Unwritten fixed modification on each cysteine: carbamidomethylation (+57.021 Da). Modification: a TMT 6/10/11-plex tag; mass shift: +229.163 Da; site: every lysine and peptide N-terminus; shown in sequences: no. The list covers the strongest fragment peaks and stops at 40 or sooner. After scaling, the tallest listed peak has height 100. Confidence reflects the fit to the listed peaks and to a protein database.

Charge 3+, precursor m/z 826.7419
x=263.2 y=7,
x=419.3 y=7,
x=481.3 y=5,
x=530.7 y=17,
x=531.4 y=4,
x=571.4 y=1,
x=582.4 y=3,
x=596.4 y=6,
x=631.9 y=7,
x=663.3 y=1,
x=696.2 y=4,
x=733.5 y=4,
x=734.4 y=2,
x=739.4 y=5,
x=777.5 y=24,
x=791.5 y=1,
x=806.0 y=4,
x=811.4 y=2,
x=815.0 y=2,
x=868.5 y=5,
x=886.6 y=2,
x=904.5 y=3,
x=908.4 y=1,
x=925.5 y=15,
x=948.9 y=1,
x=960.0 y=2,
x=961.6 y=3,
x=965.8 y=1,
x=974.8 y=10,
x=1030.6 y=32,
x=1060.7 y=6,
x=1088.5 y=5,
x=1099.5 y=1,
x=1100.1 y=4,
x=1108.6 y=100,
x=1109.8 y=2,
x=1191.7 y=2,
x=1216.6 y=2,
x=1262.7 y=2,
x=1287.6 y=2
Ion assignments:
| m/z | ion |
|---|---|
| 263.2 | y2 |
| 419.3 | y3 |
| 481.3 | b8++ |
| 530.7 | b9++ |
| 571.4 | b4 |
| 582.4 | y4 |
| 596.4 | b10++ |
| 631.9 | b11++ |
| 777.5 | b13++ |
| 791.5 | b6 |
| 806.0 | b14++ |
| 811.4 | y6 |
| 868.5 | y7 |
| 904.5 | b7 |
| 925.5 | y8 |
| 961.6 | b8 |
| 1030.6 | b18++ |
| 1060.7 | b9 |
| 1088.5 | y9 |
| 1108.6 | b19++ |
| 1191.7 | b10 |
| 1216.6 | y10 |
| 1262.7 | b11 |
| 1287.6 | y11 |
Assignment: QAAAYGLGVMAQYGGDNYRPF (prob. 0.99)
Modified residues: only the fixed ones | Mass error: +1.5 ppm | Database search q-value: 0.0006 | Protein's organism: Homo sapiens | Measured neutral mass: 2477.204 Da | Specificity: one end was not made by the enzyme

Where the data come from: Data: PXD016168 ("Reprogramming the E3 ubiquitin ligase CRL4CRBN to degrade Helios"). The sample is from Homo sapiens. The sample: run type: fraction series; strain: Jurkat; material: cells; health: T-cell acute lymphoblastic leukemia cell line; time: 4 hours; tmt channels: vehicle (DMSO) x3, ALV1 1 µM, ALV2 1 µM; fraction: 8. Enzyme used for proteolysis: trypsin. The instrument in this experiment was Orbitrap Fusion Lumos; ions were fragmented by CID. Fragments were measured at unit resolution, so match them within 0.5 m/z.